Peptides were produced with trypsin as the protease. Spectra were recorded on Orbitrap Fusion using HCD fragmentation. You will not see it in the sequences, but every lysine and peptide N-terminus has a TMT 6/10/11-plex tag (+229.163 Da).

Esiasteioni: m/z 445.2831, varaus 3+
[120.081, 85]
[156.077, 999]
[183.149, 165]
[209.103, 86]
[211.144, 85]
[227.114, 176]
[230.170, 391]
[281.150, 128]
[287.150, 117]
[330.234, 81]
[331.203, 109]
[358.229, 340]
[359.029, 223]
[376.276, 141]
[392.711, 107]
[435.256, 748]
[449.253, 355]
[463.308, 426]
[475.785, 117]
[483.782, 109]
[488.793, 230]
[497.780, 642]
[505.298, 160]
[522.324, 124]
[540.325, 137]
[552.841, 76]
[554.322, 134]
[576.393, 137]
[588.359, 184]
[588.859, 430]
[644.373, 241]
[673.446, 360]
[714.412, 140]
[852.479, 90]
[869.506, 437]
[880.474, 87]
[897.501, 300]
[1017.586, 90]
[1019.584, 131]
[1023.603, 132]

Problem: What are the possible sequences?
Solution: QFRPLSK
Estimated confidence: very strong

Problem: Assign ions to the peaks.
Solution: 120.081 is F immonium | 230.170 is tag ion | 330.234 is a1 | 331.203 is b3++ | 358.229 is b1 | 376.276 is y1 | 463.308 is y2 | 505.298 is b2 | 576.393 is y3 | 644.373 is b3-NH3 | 673.446 is y4

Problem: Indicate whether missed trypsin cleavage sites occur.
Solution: No missed cleavages.

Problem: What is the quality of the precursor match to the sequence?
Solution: The calculated m/z comes out at 445.2834, for an error of -0.7 ppm.